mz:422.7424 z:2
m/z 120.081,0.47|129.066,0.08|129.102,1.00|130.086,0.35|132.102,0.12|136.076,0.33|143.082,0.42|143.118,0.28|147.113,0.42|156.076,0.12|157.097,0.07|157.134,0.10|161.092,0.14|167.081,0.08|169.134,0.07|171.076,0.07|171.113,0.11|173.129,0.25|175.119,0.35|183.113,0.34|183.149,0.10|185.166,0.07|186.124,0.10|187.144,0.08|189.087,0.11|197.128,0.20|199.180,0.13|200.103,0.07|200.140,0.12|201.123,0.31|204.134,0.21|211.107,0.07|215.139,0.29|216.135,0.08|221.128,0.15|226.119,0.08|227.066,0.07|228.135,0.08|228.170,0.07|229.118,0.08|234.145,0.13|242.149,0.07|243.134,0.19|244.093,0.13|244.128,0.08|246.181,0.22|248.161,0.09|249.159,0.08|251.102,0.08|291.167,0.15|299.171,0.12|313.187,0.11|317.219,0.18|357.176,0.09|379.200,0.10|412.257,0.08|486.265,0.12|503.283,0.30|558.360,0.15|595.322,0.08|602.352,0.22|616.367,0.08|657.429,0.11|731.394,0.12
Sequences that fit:
1) LENEIVK	probable, 90%
Modifications: none
Chemical formula: C37H65N9O13
Precursor mass error: +0.1 ppm
Intensity explained: 28%
Backbone bonds with an ion: 5 of 6
Protein's organism: Mus musculus
Observed mass: 843.470 Da
Order not fixed by the main ion series: E4-I5
Peak labels:
m/z 120.081,0.47 (unassigned)|129.066,0.08 (unassigned)|129.102,1.00 (y1-H2O)|130.086,0.35 (y1-NH3)|132.102,0.12 (unassigned)|136.076,0.33 (unassigned)|143.082,0.42 (unassigned)|143.118,0.28 (unassigned)|147.113,0.42 (y1)|156.076,0.12 (unassigned)|157.097,0.07 (unassigned)|157.134,0.10 (unassigned)|161.092,0.14 (unassigned)|167.081,0.08 (unassigned)|169.134,0.07 (unassigned)|171.076,0.07 (unassigned)|171.113,0.11 (unassigned)|173.129,0.25 (unassigned)|175.119,0.35 (unassigned)|183.113,0.34 (unassigned)|183.149,0.10 (unassigned)|185.166,0.07 (unassigned)|186.124,0.10 (unassigned)|187.144,0.08 (unassigned)|189.087,0.11 (unassigned)|197.128,0.20 (unassigned)|199.180,0.13 (unassigned)|200.103,0.07 (unassigned)|200.140,0.12 (unassigned)|201.123,0.31 (unassigned)|204.134,0.21 (unassigned)|211.107,0.07 (unassigned)|215.139,0.29 (a2)|216.135,0.08 (unassigned)|221.128,0.15 (unassigned)|226.119,0.08 (unassigned)|227.066,0.07 (unassigned)|228.135,0.08 (unassigned)|228.170,0.07 (y2-H2O)|229.118,0.08 (unassigned)|234.145,0.13 (unassigned)|242.149,0.07 (unassigned)|243.134,0.19 (b2)|244.093,0.13 (unassigned)|244.128,0.08 (unassigned)|246.181,0.22 (y2)|248.161,0.09 (unassigned)|249.159,0.08 (unassigned)|251.102,0.08 (unassigned)|291.167,0.15 (unassigned)|299.171,0.12 (unassigned)|313.187,0.11 (unassigned)|317.219,0.18 (unassigned)|357.176,0.09 (b3)|379.200,0.10 (unassigned)|412.257,0.08 (unassigned)|486.265,0.12 (unassigned)|503.283,0.30 (unassigned)|558.360,0.15 (unassigned)|595.322,0.08 (unassigned)|602.352,0.22 (y5)|616.367,0.08 (unassigned)|657.429,0.11 (unassigned)|731.394,0.12 (y6)

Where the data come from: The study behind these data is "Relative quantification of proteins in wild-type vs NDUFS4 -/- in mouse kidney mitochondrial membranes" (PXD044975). The specimen is from Mus musculus. The sample: material: kidney mitochondrial membranes; genotype: wild type; health: healthy; time: age 4-5 weeks. The protease used was trypsin. Peptides were fragmented with HCD and the spectra were recorded on Q Exactive HF.